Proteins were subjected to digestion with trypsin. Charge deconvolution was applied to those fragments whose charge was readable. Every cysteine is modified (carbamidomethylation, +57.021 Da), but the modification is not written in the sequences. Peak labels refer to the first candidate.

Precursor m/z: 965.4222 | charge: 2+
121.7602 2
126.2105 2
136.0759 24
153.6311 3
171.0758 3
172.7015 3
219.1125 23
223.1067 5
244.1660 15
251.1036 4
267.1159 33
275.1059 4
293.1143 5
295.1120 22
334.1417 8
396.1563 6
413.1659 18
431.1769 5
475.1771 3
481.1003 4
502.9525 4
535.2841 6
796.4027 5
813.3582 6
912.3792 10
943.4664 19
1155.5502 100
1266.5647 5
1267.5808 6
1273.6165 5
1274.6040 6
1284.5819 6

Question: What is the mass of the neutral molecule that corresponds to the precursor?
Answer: First m/z − 1.00728, then × 2: 1928.830 Da.

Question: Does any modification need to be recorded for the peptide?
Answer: No, there is none to report.

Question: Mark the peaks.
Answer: [(244.1660, "y2 +PK"), (535.2841, "y5 +GYA"), (796.4027, "y8 +GGF"), (943.4664, "y9 +F"), (1155.5502, "y11 +PD"), (1284.5819, "y12 +E"), (295.1120, "b2 +YM"), (396.1563, "b3 +T"), (1266.5647, "y12-H2O"), (1267.5808, "y12-NH3"), (267.1159, "a2"), (223.1067, "int. SY-CO"), (251.1036, "int. SY"), (293.1143, "int. YE"), (136.0759, "Y immonium")]

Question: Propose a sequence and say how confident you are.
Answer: YMTSYEPDFGGFGYAPK, almost certain, 99%